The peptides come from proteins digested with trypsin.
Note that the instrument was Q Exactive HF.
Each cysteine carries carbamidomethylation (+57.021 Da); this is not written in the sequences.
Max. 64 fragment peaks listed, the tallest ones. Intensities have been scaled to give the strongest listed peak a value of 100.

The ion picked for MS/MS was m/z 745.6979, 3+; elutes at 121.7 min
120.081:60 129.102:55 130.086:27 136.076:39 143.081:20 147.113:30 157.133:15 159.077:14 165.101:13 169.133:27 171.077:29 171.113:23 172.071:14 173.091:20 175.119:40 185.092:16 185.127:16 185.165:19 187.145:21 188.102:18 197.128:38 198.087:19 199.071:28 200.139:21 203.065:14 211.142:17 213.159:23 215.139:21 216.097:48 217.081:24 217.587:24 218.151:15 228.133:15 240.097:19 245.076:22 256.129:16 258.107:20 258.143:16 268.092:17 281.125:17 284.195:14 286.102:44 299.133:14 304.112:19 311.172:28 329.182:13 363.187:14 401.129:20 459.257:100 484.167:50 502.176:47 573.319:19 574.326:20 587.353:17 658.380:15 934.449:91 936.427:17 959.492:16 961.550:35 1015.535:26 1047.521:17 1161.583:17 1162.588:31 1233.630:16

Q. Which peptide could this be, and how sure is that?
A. [Gln->pyro-Glu]-QSSDTLNTTAAFDELAKPSQK
Match probability: 99%

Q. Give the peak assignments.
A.
m/z 147.113: y1
m/z 459.257: y4
m/z 587.353: y5
m/z 658.380: y6
m/z 1015.535: y9
m/z 1162.588: y10
m/z 1233.630: y11
m/z 199.071: b2
m/z 286.102: b3
m/z 401.129: b4
m/z 502.176: b5
m/z 129.102: y1-H2O
m/z 130.086: y1-NH3
m/z 258.143: y2-NH3
m/z 173.091: y3-NH3^2
m/z 268.092: b3-H2O
m/z 484.167: b5-H2O
m/z 171.077: a2
m/z 258.107: a3
m/z 304.112: SDT internal
m/z 311.172: TLN-H2O internal
m/z 329.182: TLN internal
m/z 120.081: F immonium

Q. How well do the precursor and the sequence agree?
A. Since the calculated m/z is 745.6974, the error works out to +0.7 ppm.

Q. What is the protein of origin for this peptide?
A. Ubiquinol oxidase subunit 2 (cyoA, B4EU46, Proteus mirabilis), residues 240 to 260.

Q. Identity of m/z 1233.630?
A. The m/z 1233.630 peak is y11, meaning the last 11 residues (AFDELAKPSQK), charge 1+.